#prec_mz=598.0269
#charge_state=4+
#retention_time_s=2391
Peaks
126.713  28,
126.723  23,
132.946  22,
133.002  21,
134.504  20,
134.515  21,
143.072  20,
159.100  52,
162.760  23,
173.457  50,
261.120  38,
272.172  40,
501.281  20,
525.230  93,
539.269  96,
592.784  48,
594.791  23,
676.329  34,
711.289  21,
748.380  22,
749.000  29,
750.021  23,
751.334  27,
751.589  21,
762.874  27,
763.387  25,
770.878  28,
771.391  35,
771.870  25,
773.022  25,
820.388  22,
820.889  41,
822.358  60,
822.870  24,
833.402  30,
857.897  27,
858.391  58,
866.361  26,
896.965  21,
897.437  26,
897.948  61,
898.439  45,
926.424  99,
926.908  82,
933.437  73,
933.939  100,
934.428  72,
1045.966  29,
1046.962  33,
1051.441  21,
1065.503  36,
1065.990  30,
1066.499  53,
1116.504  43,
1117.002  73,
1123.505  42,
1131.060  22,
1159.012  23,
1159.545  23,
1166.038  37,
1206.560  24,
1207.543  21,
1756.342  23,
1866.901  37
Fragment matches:
y2 272.172
y7 763.387
z1 159.100
z5 539.269
z6 676.329
z12^2 592.784
z15^2 762.874
z16^2 820.388
z18^2 933.437
z20^2 1065.503
z21^3 749.000
c3 261.120
c5 525.230
c7 751.334
c8 866.361
c11 1206.560
c16^2 822.358
c17^2 857.897
c18^2 926.424
c22^2 1116.504
z7+H 748.380
z16^2 isotope 820.889
z18^2 isotope 933.939
c22^2 isotope 1117.002
Candidate: GADYTEPDSPREPPGGAHDPAPR - 0.90
PTMs: none
Monoisotopic mass: 2388.0731 Da
Intensity explained: 48%
Backbone bonds with an ion: 10 of 22
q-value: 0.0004
Species: Mus musculus
Measured neutral mass: 2388.078 Da
Order not fixed by the main ion series: G1-A2, Y4-T5, E6-P7, S9-R11, E12-G16, D19-P22

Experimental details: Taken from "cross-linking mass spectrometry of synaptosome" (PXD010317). The sample originates from Mus musculus. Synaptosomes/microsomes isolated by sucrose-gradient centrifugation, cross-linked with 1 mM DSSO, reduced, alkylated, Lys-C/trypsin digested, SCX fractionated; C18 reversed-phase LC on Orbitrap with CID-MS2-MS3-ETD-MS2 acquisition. Conditions of this sample: run type: fraction series; strain: C57BL/6; material: cerebellum; extract: synaptosome fraction; treatment: DSSO cross-linking; fraction: SCX fraction 17. Protein cleavage by trypsin. Peptides were fragmented with ETD and the spectra were recorded on LTQ Orbitrap Elite.